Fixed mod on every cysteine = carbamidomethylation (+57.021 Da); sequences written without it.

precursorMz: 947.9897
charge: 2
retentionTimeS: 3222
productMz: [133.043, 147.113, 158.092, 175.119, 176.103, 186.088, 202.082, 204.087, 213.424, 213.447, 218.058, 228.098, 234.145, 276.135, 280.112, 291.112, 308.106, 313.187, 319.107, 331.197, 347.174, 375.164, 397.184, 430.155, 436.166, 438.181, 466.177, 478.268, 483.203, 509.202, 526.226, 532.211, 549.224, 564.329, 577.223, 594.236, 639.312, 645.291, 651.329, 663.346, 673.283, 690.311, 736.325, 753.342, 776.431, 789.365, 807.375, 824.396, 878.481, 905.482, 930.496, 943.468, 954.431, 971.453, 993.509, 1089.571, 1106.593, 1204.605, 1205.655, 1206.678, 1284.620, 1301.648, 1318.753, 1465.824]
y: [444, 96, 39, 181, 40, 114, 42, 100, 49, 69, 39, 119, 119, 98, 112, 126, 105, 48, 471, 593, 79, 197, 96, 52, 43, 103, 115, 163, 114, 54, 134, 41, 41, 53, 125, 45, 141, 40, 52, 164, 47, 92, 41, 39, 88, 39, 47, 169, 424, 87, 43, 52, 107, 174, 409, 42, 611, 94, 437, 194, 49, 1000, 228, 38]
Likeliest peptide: ANEDFLVLDGKEFNKR
Assignment confidence: almost certain, 99%
Modified residues: none
Chemical formula: C84H131N23O27
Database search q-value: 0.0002
Observed mass: 1893.965 Da
Ions assigned: 158.09 [a2], 175.12 [y1], 186.09 [b2], 430.16 [b4], 564.33 [y4], 577.22 [b5], 673.28 [b6-NH3], 690.31 [b6], 789.37 [b7], 878.48 [y7], 993.51 [y8], 1089.57 [y9-NH3], 1106.59 [y9], 1205.66 [y10], 1318.75 [y11], 1465.82 [y12]

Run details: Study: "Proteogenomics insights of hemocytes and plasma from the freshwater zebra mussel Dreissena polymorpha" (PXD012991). Sample source (organism): Dreissena polymorpha. Protein cleavage by trypsin. The peptides were measured on Q Exactive.